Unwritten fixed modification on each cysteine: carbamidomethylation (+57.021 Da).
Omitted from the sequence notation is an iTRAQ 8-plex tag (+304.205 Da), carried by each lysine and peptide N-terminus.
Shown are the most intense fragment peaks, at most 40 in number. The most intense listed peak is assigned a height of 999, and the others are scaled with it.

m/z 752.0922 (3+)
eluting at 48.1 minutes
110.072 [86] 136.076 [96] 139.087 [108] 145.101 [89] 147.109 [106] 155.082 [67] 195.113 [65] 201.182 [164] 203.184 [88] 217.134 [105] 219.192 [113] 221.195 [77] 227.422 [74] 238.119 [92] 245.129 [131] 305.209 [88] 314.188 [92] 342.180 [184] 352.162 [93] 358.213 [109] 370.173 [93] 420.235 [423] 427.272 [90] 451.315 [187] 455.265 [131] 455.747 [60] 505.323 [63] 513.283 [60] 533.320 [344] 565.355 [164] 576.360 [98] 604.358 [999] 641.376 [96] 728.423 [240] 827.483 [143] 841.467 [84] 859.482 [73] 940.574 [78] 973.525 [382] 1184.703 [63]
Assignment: DLAPGTNPPFLVYNK
Assignment confidence: very high, 99%
Could also be: none
PTMs: only the fixed ones
Elemental formula: C91[13C]14H164N24[15N]2O28
Calculated monoisotopic mass: 2253.2619 Da
Mass error: -3.1 ppm
Cleavages seen: 11 of 14
Protein's organism: Capra hircus
Precursor neutral mass: 2253.255 Da
Fragment matches: immonium Y 136.076; int. PG 155.082; int. PP 195.113; int. PF-CO 217.134; int. PF 245.129; whole tag 305.209; int. PPF 342.180; int. PFL 358.213; int. PGTN 370.173; b1 420.235; y1 451.315; int. PPFL 455.265; a2 505.323; b2 533.320; y2 565.355; a3 576.360; b3 604.358; y8 2+ 641.376; y3 728.423; y4 827.483; b6-H2O 841.467; b6 859.482; y5 940.574; b7 973.525; y7 1184.703

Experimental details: The sample was obtained from Capra hircus. Conditions of this sample: strain: Anhui white goat; material: ovary; itraq mix: prepubertal and pubertal ovaries. Digestion protease: trypsin. Instrument for these spectra: Q Exactive HF.